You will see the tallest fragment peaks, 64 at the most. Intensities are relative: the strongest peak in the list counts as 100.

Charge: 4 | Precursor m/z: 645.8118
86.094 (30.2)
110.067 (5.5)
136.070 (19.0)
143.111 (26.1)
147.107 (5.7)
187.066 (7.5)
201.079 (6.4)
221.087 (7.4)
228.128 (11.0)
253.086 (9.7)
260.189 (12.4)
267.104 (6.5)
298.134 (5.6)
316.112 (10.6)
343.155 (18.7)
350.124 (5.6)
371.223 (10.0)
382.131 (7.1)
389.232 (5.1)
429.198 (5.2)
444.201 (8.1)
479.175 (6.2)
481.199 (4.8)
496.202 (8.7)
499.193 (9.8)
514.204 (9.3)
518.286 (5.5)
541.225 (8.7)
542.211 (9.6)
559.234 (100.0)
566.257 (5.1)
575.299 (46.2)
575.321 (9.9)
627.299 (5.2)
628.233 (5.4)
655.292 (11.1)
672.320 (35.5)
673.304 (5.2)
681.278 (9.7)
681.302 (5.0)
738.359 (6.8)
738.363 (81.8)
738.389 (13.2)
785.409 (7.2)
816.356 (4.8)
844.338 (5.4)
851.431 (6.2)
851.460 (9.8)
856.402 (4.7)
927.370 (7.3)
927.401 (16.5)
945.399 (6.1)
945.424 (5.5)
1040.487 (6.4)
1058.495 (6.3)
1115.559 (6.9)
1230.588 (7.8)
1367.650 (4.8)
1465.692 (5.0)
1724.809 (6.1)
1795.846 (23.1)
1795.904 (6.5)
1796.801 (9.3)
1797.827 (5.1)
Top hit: (cam)-LGDTDLIAEVEHDYTIYGEELK
Confidence: 0.75
Precursor neutral mass: 2579.218 Da
Matched peaks: 86.094 [imm L/I], 316.112 [internal GEE], 343.155 [b3], 371.223 [y3-H2O], 389.232 [y3], 429.198 [internal AEVE], 444.201 [b4], 479.175 [internal YGEE], 518.286 [y4], 541.225 [b5-H2O], 559.234 [b5], 575.299 [y5], 672.320 [b6], 738.363 [y6], 785.409 [b7], 851.460 [y7], 856.402 [b15-H2O++], 1115.559 [y9], 1230.588 [y10], 1367.650 [y11], 1465.692 [b13], 1724.809 [y14], 1795.846 [y15]

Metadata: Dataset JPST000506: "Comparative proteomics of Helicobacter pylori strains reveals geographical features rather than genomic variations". The sample: organism: Helicobacter pylori. Protein cleavage by trypsin.